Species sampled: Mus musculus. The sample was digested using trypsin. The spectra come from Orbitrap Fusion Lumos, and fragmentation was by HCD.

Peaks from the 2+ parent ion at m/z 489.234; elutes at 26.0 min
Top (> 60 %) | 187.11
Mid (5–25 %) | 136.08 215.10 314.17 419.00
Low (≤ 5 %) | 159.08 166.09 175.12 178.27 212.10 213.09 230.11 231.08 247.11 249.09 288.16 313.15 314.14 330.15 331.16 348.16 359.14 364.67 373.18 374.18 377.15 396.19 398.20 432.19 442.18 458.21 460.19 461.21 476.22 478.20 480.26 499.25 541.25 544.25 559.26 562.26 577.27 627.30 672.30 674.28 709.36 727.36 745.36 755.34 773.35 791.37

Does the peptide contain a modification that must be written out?
Yes, it bears oxidation on M4.

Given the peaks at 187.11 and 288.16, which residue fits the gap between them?
Measured gap 101.05 versus residue mass 101.05: a match to threonine (T).

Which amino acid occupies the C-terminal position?
Alanine (A).

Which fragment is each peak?
y2 +PA (187.11), y3 +T (288.16), b2 +DV (215.10), b3 +V (314.17), b4 +M[+15.9949] (461.21), b5 +T (562.26), b7 +QT (791.37), y4-H2O (398.20), y5-H2O (499.25), y7-H2O (745.36), b5-H2O (544.25), b6-H2O (672.30), b7-CH4SO (727.36), b7-H2O (773.35), int TQ-H2O (212.10), int TQ (230.11), int M[+15.9949]T-H2O (231.08), int VM[+15.9949] (247.11), int M[+15.9949]T (249.09), int TQT-H2O (313.15), int VM[+15.9949]T-H2O (330.15), int TQT (331.16), int VM[+15.9949]T (348.16), int M[+15.9949]TQ-H2O (359.14), int M[+15.9949]TQ (377.15), int VM[+15.9949]TQ (476.22), int M[+15.9949]TQT (478.20)

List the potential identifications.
{"DVVM[+15.9949]TQTPA": "99%"}

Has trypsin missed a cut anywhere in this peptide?
The peptide contains none.